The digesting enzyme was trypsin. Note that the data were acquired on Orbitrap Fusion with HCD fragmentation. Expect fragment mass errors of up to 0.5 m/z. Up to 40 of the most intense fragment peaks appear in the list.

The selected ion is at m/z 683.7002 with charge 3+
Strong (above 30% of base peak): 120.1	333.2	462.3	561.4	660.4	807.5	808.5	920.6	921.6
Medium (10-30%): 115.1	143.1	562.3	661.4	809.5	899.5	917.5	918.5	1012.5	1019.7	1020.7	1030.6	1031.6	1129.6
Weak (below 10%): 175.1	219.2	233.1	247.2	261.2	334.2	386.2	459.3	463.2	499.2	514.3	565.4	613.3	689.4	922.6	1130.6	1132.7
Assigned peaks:
- 175.1: y1
- 333.2: y3
- 462.3: y4
- 561.4: y5
- 660.4: y6
- 807.5: y7
- 920.6: y8
- 1019.7: y9
- 1132.7: y10
- 143.1: b2
- 689.4: b8
- 917.5: b10
- 459.3: b10++
- 1030.6: b11
- 1129.6: b12
- 565.4: b12++
- 386.2: b5-H2O
- 499.2: b6-H2O
- 899.5: b10-H2O
- 1012.5: b11-H2O
- 115.1: a2
- 120.1: immonium F
- 463.2: y4 isotope
- 562.3: y5 isotope
- 808.5: y7 isotope
- 918.5: b10 isotope
- 921.6: y8 isotope
- 1020.7: y9 isotope
- 1031.6: b11 isotope
- 1130.6: b12 isotope
Top candidate: AASSSIGDVELVIFVVEGTR, probability 99%
Calculated mass: 2048.0790 Da; Explained intensity: 88%; Cleavages seen: 11 of 19; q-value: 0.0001